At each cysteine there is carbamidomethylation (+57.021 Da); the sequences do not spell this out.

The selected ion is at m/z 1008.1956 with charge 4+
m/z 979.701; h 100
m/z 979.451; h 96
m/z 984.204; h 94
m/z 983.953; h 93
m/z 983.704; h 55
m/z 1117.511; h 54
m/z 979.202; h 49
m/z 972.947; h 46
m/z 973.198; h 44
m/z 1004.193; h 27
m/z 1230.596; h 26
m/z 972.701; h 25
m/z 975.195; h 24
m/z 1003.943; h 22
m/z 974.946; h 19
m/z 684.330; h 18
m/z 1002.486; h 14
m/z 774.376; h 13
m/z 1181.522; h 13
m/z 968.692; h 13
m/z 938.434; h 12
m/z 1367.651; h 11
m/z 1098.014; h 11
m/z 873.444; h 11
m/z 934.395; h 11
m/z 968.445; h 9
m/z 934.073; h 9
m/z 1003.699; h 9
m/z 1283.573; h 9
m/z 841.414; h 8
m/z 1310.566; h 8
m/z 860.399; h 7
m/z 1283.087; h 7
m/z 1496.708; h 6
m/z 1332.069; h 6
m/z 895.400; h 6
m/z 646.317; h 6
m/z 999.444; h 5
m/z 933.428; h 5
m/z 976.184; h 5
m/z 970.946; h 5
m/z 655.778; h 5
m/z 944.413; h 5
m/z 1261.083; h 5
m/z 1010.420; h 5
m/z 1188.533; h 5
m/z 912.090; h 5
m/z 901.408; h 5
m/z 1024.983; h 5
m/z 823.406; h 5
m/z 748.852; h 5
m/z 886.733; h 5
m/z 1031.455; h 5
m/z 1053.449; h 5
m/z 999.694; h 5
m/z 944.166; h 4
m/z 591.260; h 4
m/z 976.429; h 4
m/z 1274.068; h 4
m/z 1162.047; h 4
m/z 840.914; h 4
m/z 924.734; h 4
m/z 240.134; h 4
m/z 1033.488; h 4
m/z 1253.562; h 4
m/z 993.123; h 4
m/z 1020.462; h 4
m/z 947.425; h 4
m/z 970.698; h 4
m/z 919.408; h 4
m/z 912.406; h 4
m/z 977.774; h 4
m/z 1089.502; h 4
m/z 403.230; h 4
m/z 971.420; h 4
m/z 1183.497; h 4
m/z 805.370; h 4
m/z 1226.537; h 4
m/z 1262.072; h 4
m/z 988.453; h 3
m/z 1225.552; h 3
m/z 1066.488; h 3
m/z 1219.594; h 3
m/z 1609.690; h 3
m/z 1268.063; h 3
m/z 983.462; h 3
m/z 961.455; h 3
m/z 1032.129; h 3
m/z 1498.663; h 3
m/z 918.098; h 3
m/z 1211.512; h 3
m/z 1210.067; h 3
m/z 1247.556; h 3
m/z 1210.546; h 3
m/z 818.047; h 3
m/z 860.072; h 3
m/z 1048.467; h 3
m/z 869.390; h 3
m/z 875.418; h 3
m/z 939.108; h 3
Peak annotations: 240.134 b2-H2O+ | 403.230 y3+ | 591.260 b11++ | 646.317 y5+ | 655.778 b12++ | 684.330 y11++ | 748.852 y12++ | 774.376 y6+ | 818.047 y20+++ | 823.406 b7+ | 840.914 y14++ | 841.414 y14++ isotope | 869.390 b16-H3PO4++ | 873.444 y7+ | 934.073 b24+++ | 938.434 b8+ | 983.704 parent-H3PO4++++ | 983.953 parent-H3PO4++++ isotope | 984.204 parent-H3PO4++++ 2nd isotope | 1002.486 y8+ | 1003.699 parent-H2O++++ | 1003.943 parent-NH3++++ | 1004.193 parent-NH3++++ isotope | 1024.983 y17-NH3++ | 1031.455 y26+++ | 1033.488 y17++ | 1048.467 b10-H2O+ | 1066.488 b10+ | 1089.502 y18-NH3++ | 1098.014 y18++ | 1117.511 y9+ | 1162.047 y19++ | 1181.522 b11+ | 1230.596 y10+ | 1247.556 b32+++ | 1261.083 y21-H3PO4++ | 1283.087 b23-H3PO4++ | 1310.566 b12+ | 1332.069 b23++ | 1367.651 y11+ | 1496.708 y12+ | 1609.690 b15-H3PO4+
Proposed peptide: KELNSNHDGADETS(ph)EKEQQEAIEHIDEVQNEIDR
Certainty: more likely than not, 75%
Next best: KELNSNHDGADET(ph)SEKEQQEAIEHIDEVQNEIDR, less likely, 25%
The site of the modification is ambiguous.
Protein match: Isoform 2 of Protein SET (SET, Q01105-2)
Protein positions: 11-44
Species: Homo sapiens

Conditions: The sample was taken from Homo sapiens. Sample conditions: strain: Jurkat (CD22BBz CAR clone) co-incubated with NALM6; material: cells; time: 15 min co-incubation; extract: phosphopeptides (TiO2 and Fe-NTA enrichment); fraction: high pH fraction 5. The proteins underwent trypsin digestion. Spectra were recorded on Q Exactive HF-X using HCD fragmentation.